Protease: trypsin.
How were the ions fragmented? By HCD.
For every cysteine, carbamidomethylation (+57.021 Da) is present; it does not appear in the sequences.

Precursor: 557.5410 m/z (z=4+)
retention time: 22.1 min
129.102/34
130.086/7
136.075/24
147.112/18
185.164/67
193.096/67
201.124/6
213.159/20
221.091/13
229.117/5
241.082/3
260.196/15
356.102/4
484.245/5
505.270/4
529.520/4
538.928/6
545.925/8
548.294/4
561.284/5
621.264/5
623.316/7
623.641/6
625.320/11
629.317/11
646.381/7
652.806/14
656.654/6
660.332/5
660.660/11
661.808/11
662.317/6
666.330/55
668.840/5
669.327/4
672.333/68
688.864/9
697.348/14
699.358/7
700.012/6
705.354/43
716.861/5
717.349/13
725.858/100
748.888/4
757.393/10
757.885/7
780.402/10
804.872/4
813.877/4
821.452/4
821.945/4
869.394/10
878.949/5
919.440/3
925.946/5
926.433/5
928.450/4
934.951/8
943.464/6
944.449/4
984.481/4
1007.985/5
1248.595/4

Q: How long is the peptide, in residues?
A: The peptide has 18 residues.

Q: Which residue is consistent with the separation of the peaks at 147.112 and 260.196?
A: The two peaks differ by 113.084; this matches leucine or isoleucine (L/I), residue mass 113.084.

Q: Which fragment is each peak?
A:
mz,ion
129.102,y1-H2O
130.086,y1-NH3
147.112,y1
185.164,a2
213.159,b2
260.196,y2
505.270,y12³⁺
629.317,y15³⁺
646.381,y5
656.654,b16³⁺
672.333,y16³⁺
688.864,y11²⁺
697.348,b6-NH3
705.354,y17³⁺
748.888,y12-NH3²⁺
757.393,y12²⁺
821.452,y13²⁺
878.949,y14²⁺
934.951,y15-NH3²⁺
943.464,y15²⁺
984.481,b16²⁺
1007.985,y16²⁺

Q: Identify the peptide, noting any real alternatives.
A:
#1 LVEEDKHKSEEEKEKEIK (prob. 0.99)

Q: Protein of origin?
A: GTPase IMAP family member 7 (GIMAP7, Q8NHV1), residues 234 to 251.